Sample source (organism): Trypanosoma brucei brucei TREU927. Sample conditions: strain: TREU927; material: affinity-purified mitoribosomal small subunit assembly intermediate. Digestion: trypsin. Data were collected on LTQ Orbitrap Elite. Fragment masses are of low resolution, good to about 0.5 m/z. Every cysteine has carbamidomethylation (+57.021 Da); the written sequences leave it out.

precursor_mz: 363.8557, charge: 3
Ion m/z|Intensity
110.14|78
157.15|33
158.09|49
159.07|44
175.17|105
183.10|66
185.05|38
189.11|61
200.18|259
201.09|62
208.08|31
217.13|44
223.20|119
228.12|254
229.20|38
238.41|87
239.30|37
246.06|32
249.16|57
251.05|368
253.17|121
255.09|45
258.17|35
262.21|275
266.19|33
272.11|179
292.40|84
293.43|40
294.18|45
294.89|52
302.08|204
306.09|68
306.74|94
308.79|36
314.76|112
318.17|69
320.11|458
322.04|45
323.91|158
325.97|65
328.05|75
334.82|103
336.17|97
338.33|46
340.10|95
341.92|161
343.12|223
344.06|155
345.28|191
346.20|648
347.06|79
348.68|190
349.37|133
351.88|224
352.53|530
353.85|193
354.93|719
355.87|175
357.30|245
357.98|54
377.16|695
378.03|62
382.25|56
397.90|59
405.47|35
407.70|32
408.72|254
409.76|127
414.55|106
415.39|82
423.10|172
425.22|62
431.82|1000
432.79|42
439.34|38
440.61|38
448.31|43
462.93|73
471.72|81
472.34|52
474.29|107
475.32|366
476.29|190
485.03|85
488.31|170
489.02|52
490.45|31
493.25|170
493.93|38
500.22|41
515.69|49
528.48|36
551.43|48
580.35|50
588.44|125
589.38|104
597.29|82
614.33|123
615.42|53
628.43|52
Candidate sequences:
#1 NLKEEVDSR (confidence 99%)
Modified residues: none
Molecular formula: C44H76N14O18
Calculated monoisotopic mass: 1088.5462 Da
Error: -0.9 ppm
Cleavages seen: 6 of 8
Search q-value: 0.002
Species: Trypanosoma brucei
Neutral mass: 1088.545 Da
Order taken from the database: K3-E5
Ion assignments: 175.17 y1 | 200.18 a2 | 228.12 b2 | 262.21 y2 | 357.30 b6++ | 377.16 y3 | 378.03 y3 isotope | 431.82 y7++ | 488.31 y8++ | 614.33 b5 | 615.42 b5 isotope